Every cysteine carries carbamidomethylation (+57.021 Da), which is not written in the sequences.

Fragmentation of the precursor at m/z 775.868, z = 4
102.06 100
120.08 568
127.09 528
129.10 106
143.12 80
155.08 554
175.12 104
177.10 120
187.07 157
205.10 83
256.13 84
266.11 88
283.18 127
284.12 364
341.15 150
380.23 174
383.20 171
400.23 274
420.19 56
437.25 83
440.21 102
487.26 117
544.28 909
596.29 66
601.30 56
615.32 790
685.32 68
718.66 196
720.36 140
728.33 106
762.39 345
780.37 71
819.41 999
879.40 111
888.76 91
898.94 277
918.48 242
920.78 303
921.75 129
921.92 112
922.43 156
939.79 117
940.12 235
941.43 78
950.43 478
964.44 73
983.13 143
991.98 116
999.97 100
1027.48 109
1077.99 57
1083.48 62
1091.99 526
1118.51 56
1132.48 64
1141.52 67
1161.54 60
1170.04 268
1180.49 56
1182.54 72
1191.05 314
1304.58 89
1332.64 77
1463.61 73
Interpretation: GPEGPPGKPGEDGEPGRNGNPGEVGFAGSPGAR (confident)
Modifications: none
Molecular formula: C130H198N42O47
Calculated monoisotopic mass: 3099.4395 Da
From protein: Collagen alpha-2(V) chain (COL5A2, P05997)
Position in protein: 255-287
Organism: Homo sapiens
Order taken from the database: G1-P2, P5-K8, P9-D12, G13-E14, P15-N20, P21-G22, P30-A32
Peak assignments:
102.06 100 immonium E
120.08 568 immonium F
127.09 528 a2
129.10 106 none
143.12 80 none
155.08 554 b2
175.12 104 y1
177.10 120 internal-GF-CO
187.07 157 internal-EG
205.10 83 internal-GF
256.13 84 a3
266.11 88 b3-H2O
283.18 127 internal-PGK
284.12 364 b3
341.15 150 b4
380.23 174 internal-PPGK
383.20 171 y4-NH3
400.23 274 y4
420.19 56 b5-H2O
437.25 83 internal-PGKPG
440.21 102 none
487.26 117 y5
544.28 909 y6
596.29 66 internal-PGRNGN
601.30 56 y13²⁺
615.32 790 y7
685.32 68 b22³⁺
718.66 196 none
720.36 140 b8
728.33 106 b23³⁺
762.39 345 y8
780.37 71 b25³⁺
819.41 999 y9
879.40 111 none
888.76 91 none
898.94 277 y19²⁺
918.48 242 y10
920.78 303 y29³⁺
921.75 129 none
921.92 112 none
922.43 156 none
939.79 117 none
940.12 235 none
941.43 78 b20-H2O²⁺
950.43 478 b20²⁺
964.44 73 none
983.13 143 none
991.98 116 y21²⁺
999.97 100 none
1027.48 109 b22²⁺
1077.99 57 none
1083.48 62 b23-NH3²⁺
1091.99 526 b23²⁺
1118.51 56 b12
1132.48 64 none
1141.52 67 b24²⁺
1161.54 60 none
1170.04 268 b25²⁺
1180.49 56 none
1182.54 72 y25-NH3²⁺
1191.05 314 y25²⁺
1304.58 89 b14
1332.64 77 none
1463.61 73 none

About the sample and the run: The sample derives from Homo sapiens. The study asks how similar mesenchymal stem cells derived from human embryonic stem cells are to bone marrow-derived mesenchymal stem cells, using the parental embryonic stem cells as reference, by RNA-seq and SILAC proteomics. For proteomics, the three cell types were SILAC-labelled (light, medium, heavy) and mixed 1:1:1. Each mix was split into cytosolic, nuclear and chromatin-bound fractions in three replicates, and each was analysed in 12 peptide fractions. Conditions of this sample: material: cultured cells; method: SILAC triplex (light, medium, heavy), Q Exactive HCD DDA; mixed cell types: embryonic stem cells, embryonic stem cell-derived MSC, bone marrow-derived MSC; extract: nuclear protein fraction; fraction: 2. The protease used was trypsin. How were the ions fragmented? By HCD.